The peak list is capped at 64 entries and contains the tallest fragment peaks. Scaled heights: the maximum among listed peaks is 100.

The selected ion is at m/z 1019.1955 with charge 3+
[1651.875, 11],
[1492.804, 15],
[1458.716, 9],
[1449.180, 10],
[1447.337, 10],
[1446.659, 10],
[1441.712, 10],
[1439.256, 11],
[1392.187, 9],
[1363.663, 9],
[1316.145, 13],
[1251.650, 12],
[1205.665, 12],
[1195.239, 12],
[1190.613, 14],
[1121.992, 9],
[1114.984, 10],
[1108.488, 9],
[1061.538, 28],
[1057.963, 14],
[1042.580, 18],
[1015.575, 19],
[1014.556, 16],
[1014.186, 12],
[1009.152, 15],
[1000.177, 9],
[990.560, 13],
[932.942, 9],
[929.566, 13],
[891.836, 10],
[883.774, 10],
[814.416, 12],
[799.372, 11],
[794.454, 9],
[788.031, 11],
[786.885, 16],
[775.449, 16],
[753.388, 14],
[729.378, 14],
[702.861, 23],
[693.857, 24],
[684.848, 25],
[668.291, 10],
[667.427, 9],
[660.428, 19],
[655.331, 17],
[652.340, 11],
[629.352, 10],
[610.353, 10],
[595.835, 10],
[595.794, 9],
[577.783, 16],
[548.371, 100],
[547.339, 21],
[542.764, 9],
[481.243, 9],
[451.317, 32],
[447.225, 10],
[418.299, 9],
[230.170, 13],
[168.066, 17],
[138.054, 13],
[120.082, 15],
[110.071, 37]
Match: [TMTpro]-IEIDNGDELTADFLYEEVHPK[TMTpro] [99%]
Modified residues: a TMTpro tag on the N-terminus and a TMTpro tag on K21
Intensity explained: 34%
Bonds covered: 9 of 20
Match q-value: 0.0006
Neutral mass: 3054.565 Da
Marked peaks: 110.07 is immonium H; 120.08 is immonium F; 418.30 is b1; 447.23 is int(ADFL); 451.32 is y1; 547.34 is b2; 548.37 is y2; 660.43 is b3; 775.45 is b4; 1042.58 is y6; 1061.54 is b7; 1458.72 is b11-NH3; 1651.88 is y11

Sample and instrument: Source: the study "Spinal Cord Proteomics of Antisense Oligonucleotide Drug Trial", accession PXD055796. The sample originates from Homo sapiens. Sample details: run type: fraction series; material: spinal cord tissue; extract: high-pH reversed-phase peptide fraction; fraction: 55. Proteolysis: trypsin. Fragmentation by HCD; spectra measured on Orbitrap Astral.